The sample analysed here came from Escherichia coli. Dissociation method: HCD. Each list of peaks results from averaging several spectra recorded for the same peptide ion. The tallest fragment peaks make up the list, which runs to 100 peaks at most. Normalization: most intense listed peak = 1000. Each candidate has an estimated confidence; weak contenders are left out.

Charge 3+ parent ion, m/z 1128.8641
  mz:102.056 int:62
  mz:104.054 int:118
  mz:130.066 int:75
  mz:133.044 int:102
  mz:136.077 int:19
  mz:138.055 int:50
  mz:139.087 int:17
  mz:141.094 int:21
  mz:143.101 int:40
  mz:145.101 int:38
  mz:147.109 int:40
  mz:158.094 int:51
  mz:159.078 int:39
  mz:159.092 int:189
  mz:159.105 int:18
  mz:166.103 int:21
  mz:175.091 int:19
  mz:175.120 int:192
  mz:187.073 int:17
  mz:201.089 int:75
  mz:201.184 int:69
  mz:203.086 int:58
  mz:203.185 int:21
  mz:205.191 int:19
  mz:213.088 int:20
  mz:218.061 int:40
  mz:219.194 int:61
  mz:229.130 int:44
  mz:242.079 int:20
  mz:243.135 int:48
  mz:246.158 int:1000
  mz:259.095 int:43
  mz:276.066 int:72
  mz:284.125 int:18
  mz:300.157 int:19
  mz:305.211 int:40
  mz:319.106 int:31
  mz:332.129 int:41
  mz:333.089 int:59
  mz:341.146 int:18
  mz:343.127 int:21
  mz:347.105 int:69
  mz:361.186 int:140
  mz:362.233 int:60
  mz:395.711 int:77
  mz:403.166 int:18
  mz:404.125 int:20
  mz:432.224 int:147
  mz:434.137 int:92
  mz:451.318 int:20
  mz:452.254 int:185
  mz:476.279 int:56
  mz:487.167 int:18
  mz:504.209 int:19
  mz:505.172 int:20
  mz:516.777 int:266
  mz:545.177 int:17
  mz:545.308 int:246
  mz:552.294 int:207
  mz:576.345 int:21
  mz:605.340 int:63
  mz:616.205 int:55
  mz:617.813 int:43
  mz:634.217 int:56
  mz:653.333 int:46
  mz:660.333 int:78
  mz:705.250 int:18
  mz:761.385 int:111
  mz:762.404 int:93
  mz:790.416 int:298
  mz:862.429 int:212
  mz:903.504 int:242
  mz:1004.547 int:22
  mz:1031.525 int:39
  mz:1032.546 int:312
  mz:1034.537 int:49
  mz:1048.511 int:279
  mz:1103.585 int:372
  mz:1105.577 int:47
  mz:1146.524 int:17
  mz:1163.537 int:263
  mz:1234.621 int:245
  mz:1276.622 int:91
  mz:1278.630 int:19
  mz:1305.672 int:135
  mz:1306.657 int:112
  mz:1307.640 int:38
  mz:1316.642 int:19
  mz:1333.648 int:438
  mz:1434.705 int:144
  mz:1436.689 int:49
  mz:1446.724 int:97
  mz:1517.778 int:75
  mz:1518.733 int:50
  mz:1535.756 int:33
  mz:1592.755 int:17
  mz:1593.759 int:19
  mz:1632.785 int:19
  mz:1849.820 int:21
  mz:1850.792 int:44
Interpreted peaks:
| m/z | ion |
|---|---|
| 102.056 | immonium E |
| 104.054 | immonium M |
| 133.044 | immonium C(cam) |
| 158.094 | y1-NH3 |
| 159.078 | internal-TG |
| 159.092 | immonium W |
| 175.091 | internal-AM-CO |
| 175.120 | y1 |
| 187.073 | internal-DA |
| 201.089 | internal-EA |
| 203.086 | internal-AM |
| 218.061 | internal-GC(cam) |
| 229.130 | y2-NH3 |
| 243.135 | internal-LE |
| 246.158 | y2 |
| 276.066 | internal-C(cam)D |
| 300.157 | internal-DAL |
| 305.211 | cleaved tag |
| 319.106 | internal-TGC(cam) |
| 332.129 | internal-EAM |
| 333.089 | internal-GC(cam)D |
| 347.105 | internal-C(cam)DA |
| 361.186 | y3 |
| 362.233 | b1 |
| 403.166 | internal-DWT |
| 404.125 | internal-GC(cam)DA |
| 432.224 | y4 |
| 434.137 | internal-TGC(cam)D |
| 476.279 | b3 |
| 504.209 | internal-DWTT |
| 545.308 | y5 |
| 660.333 | y6 |
| 761.385 | y7 |
| 790.416 | b5 |
| 862.429 | y8 |
| 903.504 | b6 |
| 1004.547 | a7 |
| 1032.546 | b7 |
| 1048.511 | y9 |
| 1103.585 | b8 |
| 1146.524 | y10-NH3 |
| 1163.537 | y10 |
| 1234.621 | b9 |
| 1276.622 | y11 |
| 1305.672 | b10 |
| 1306.657 | b10 13C |
| 1307.640 | b10 13C2 |
| 1333.648 | y12 |
| 1434.705 | b11 |
| 1446.724 | y13 |
| 1517.778 | y14 |
| 1518.733 | b12-NH3 |
| 1535.756 | b12 |
| 1592.755 | b13 |
| 1593.759 | b13 13C |
| 1632.785 | y15 |
| 1849.820 | y17 |
| 1850.792 | b15-NH3 |
Proposed sequence: (itraq8)-GGGQWLEAMAETGC(cam)DALGLDWTTDIADAR 99%
Modifications: an iTRAQ 8-plex tag on the N-terminus and carbamidomethylation on C14 | Matched intensity: 77% | Bond coverage: 26 of 28 | From protein: Uroporphyrinogen decarboxylase (hemE, P29680) | Protein positions: 251-279 | Organism: Escherichia coli | Residues whose order the peaks leave open: Q4-W5